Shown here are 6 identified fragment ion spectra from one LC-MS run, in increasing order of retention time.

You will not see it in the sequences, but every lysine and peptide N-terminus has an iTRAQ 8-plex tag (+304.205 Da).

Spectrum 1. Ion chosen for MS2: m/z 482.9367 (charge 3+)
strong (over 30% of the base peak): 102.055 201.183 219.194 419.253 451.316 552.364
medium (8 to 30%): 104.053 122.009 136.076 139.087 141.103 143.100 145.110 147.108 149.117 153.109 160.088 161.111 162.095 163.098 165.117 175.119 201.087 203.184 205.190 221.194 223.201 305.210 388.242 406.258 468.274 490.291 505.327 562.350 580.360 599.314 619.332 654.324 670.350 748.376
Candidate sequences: {"NAEEFTK": "99%"}
Neutral mass: 1445.788 Da
What each peak is:
451.316 → y1
552.364 → y2
419.253 → b1
490.291 → b2
619.332 → b3
748.376 → b4
102.055 → Imm-E
305.210 → intact tag

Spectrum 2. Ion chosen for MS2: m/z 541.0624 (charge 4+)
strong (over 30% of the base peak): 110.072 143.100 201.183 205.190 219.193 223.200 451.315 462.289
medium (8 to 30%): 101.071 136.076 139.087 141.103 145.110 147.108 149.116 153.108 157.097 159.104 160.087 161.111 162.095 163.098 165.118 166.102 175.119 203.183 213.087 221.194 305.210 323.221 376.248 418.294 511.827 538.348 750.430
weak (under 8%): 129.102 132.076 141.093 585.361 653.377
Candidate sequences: {"KADVFNQPDSK": "99%"}
Neutral mass: 2160.220 Da
What each peak is:
451.315 → y1
538.348 → y2
653.377 → y3
750.430 → y4
462.289 → b3++
511.827 → b4++
585.361 → b5++
101.071 → Imm-Q
305.210 → intact tag

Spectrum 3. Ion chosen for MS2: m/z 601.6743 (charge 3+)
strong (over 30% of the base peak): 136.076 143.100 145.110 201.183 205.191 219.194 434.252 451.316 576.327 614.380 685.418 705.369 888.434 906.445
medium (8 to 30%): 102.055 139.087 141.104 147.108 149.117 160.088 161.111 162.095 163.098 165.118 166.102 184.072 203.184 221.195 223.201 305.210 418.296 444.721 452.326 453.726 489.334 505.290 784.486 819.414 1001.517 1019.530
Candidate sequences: {"EAAENSLVAYK": "99%"}
Neutral mass: 1802.001 Da
What each peak is:
451.316 → y1
614.380 → y2
685.418 → y3
784.486 → y4
434.252 → b1
505.290 → b2
576.327 → b3
705.369 → b4
819.414 → b5
906.445 → b6
1019.530 → b7
888.434 → b6-H2O
1001.517 → b7-H2O
102.055 → Imm-E
136.076 → Imm-Y
305.210 → intact tag

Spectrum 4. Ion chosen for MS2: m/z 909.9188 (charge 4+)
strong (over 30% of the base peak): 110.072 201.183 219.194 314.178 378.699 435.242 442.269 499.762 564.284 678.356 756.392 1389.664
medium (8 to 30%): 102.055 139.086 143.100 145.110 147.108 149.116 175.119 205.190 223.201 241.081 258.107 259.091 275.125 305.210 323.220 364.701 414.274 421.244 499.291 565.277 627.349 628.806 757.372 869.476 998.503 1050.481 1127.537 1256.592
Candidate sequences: {"HGQELEEEQEEMAEHHPLEQEDLNFER": "99%"}
Neutral mass: 3635.646 Da
What each peak is:
175.119 → y1
565.277 → y4
678.356 → y5
1050.481 → y8
1389.664 → y11
442.269 → b1
499.291 → b2
627.349 → b3
314.178 → b3++
756.392 → b4
378.699 → b4++
869.476 → b5
435.242 → b5++
499.762 → b6++
564.284 → b7++
1256.592 → b8
628.806 → b8++
414.274 → a1
241.081 → internal-EE-H2O
258.107 → internal-QE
259.091 → internal-EE
275.125 → internal-HH
102.055 → Imm-E
110.072 → Imm-H
305.210 → intact tag

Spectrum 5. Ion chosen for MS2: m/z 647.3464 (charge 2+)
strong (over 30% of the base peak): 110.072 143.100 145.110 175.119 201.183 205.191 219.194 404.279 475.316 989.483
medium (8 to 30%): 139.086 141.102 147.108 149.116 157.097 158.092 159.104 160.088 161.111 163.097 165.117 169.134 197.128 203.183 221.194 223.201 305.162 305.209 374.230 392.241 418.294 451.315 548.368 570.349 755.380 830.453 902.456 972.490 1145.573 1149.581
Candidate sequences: {"SFSFQAFR": "90%"}
Protein: Ankyrin 1, erythrocytic b (ANK1, A0A3Q1FFC6); Location: 1139-1146; Neutral mass: 1292.678 Da
What each peak is:
175.119 → y1
755.380 → y6
902.456 → y7
392.241 → b1
972.490 → b6
158.092 → y1-NH3
305.162 → y2-NH3
305.209 → intact tag

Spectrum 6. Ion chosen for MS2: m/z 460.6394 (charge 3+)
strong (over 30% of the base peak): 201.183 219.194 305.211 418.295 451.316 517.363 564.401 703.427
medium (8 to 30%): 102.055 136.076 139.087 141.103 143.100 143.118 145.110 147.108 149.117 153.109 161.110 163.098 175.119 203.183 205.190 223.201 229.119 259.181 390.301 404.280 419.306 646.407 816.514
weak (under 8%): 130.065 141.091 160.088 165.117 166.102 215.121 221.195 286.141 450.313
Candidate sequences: {"IVEGILK": "99%"}
Neutral mass: 1378.896 Da
What each peak is:
451.316 → y1
564.401 → y2
418.295 → b1
517.363 → b2
646.407 → b3
703.427 → b4
816.514 → b5
390.301 → a1
229.119 → internal-VE
286.141 → internal-VEG
102.055 → Imm-E
305.211 → intact tag

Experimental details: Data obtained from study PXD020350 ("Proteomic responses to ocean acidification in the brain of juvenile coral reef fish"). Derived from Acanthochromis polyacanthus. Sample conditions: material: whole brain; time: juvenile, 5 weeks old; extract: protein, tryptic peptides, SCX fractionated; mixed channels: control and elevated CO2 (short-term, long-term, inter-generational) for sensitive and tolerant parental phenotypes. Protein cleavage by trypsin. Spectra were acquired on Q Exactive HF.